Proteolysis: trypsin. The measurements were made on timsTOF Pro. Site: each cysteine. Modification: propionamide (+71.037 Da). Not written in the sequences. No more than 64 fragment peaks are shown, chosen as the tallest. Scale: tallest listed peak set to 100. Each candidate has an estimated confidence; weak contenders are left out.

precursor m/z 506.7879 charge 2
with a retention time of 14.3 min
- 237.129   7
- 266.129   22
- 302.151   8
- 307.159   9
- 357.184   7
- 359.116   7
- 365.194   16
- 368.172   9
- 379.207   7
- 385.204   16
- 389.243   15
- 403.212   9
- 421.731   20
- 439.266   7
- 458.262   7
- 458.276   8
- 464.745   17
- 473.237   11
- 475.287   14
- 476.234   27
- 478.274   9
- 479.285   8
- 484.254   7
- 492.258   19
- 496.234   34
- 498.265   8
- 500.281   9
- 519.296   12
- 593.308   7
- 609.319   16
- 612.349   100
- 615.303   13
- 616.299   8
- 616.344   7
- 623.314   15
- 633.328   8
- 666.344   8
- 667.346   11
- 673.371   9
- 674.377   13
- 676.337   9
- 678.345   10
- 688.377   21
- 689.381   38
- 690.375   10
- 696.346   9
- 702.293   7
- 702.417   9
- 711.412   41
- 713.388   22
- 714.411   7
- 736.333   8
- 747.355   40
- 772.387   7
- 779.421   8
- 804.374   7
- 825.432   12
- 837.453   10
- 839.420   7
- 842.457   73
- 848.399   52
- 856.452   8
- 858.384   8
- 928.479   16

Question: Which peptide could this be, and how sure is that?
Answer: AVMVHQLSK
Match confidence: 99%

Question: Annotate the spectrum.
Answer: {"y4": 475.287, "y5": 612.349, "y6": 711.412, "y7": 842.457, "y7(2+)": 421.731, "b3": 302.151, "b6": 666.344, "b7": 779.421, "y4-17": 458.262, "y7-17": 825.432, "prec-17(2+)": 498.265, "int. VHQ": 365.194, "int. MVH": 368.172, "int. HQL": 379.207, "int. VHQL": 478.274, "int. MVHQ": 496.234}

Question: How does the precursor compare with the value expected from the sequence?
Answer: Theoretical m/z = 506.7840, thus error = +7.6 ppm.

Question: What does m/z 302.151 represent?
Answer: mz=302.151; ion=b3; description=the first 3 residues (AVM), charge 1+